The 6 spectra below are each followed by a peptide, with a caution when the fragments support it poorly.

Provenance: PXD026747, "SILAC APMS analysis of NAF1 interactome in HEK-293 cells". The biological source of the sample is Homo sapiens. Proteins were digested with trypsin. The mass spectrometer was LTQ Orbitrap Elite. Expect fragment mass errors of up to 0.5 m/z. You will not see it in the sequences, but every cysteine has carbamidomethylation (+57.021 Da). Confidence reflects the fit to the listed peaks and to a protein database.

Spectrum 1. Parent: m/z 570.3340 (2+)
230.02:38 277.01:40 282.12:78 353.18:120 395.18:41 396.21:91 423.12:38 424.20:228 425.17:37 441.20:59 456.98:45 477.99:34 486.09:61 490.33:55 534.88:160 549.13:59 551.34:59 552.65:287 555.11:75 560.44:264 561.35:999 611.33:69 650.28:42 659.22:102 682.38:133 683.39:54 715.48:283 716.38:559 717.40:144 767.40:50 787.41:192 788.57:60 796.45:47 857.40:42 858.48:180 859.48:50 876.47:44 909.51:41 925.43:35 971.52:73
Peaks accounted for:
282.12: b3
353.18: b4
396.21: a5
424.20: b5
425.17: b5 iso1
490.33: y4
534.88: y10++
561.35: precursor-H2O++
650.28: b7
716.38: y6
717.40: y6 iso1
787.41: y7
788.57: y7 iso1
858.48: y8
859.48: y8 iso1
876.47: b9
Putative peptide: APIAAPEPELK[Label:2H(4)] (prob. 99%)
Mass error: -0.1 ppm | Share of listed intensity explained: 60% | Residues the ladder does not order: P2-I3, P6-E7, P8-E9, L10-K11

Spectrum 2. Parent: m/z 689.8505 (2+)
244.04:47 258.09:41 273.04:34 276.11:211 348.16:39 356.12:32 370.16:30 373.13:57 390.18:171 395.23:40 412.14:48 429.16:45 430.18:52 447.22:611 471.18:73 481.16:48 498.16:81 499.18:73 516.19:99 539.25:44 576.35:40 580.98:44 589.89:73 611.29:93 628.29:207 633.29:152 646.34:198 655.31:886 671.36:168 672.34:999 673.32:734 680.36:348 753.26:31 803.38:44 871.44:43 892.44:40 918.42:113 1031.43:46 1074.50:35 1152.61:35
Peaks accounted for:
348.16: b3
516.19: y9++
539.25: y5
576.35: b5
589.89: y10++
646.34: y11++
680.36: precursor-H2O++
803.38: y7
918.42: y8
1031.43: y9
Putative peptide: SLFIDTYSDVGR[Label:13C(6)] (prob. 80%)

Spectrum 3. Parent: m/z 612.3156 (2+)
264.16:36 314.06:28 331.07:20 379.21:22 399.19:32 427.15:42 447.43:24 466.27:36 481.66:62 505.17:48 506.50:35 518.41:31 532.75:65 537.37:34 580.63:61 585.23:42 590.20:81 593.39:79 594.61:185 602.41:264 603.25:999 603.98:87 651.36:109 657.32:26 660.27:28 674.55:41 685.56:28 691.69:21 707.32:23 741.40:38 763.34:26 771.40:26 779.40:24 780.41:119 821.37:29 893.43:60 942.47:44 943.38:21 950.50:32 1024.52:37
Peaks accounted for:
264.16: y2
314.06: b3-NH3
331.07: b3
379.21: y3
427.15: b4-NH3
447.43: y8++
466.27: y4
537.37: y5
603.25: precursor-H2O++
651.36: y6
741.40: b7-NH3
763.34: y7-NH3
780.41: y7
893.43: y8
942.47: b9-H2O
1024.52: y9
Putative peptide: QAMLENASDIK[Label:2H(4)] (prob. 99%)
Mass error: +0.1 ppm | Share of listed intensity explained: 55% | Residues the ladder does not order: Q1-A2, I10-K11

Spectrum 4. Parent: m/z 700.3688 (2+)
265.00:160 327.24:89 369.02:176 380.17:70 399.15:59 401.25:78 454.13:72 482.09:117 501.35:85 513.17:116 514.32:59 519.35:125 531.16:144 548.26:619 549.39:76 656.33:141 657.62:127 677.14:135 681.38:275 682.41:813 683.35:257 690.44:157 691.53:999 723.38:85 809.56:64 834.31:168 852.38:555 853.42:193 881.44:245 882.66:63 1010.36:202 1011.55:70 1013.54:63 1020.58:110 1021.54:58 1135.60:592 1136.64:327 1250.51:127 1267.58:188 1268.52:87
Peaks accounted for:
265.00: y2
380.17: y3
501.35: b5-H2O
519.35: b5
531.16: y5-NH3
548.26: y5
549.39: y5 iso1
677.14: y6
691.53: precursor-H2O++
723.38: b7
834.31: b8-H2O
852.38: b8
853.42: b8 iso1
881.44: y8
1010.36: y9
1011.55: y9 iso1
1020.58: b10
1021.54: b10 iso1
1135.60: b11
1136.64: b11 iso1
1250.51: y12-NH3
1267.58: y12
1268.52: y12 iso1
Putative peptide: K[Label:2H(4)]GTVEGFEPADNK[Label:2H(4)] (prob. 99%)
Mass error: -0.0 ppm | Share of listed intensity explained: 67% | Residues the ladder does not order: G2-V4, G6-F7, P9-A10, N12-K13

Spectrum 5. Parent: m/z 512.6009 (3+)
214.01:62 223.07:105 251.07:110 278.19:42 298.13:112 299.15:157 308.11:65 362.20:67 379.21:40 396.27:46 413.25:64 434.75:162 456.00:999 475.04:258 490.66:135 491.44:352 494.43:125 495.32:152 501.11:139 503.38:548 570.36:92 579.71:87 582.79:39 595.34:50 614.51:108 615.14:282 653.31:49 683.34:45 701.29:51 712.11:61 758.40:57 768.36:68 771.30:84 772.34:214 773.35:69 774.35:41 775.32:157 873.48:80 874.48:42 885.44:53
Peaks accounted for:
278.19: y2
308.11: b3
379.21: b4
456.00: y11+++
475.04: y12+++
570.36: y9-H2O++
579.71: y9++
615.14: y10++
653.31: y5
683.34: y11++
712.11: y12++
Putative peptide: LGHAEQK[Label:2H(4)]DEM[Oxidation]VPR[Label:13C(6)] (prob. 90%)
Mass error: +0.1 ppm | Share of listed intensity explained: 37% | Residues the ladder does not order: E5-D8, E9-V11, P12-R13

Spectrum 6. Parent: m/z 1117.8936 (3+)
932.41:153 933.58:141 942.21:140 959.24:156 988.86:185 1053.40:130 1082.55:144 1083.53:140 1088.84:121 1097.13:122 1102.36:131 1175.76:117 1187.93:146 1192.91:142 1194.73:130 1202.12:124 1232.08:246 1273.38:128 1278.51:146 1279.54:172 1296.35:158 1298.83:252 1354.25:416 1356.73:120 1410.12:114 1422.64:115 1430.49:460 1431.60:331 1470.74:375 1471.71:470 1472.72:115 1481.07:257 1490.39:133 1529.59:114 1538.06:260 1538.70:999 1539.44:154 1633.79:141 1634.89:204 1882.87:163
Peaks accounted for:
1278.51: y22++
1470.74: y13
1471.71: b26-H2O++ or b26-NH3++
1538.06: b27++
1633.79: y14
Putative peptide: EK[Label:2H(4)]IPIIVGDYGPM[Oxidation]WVYPTSTFDCVVADPR[Label:13C(6)] (prob. 55%)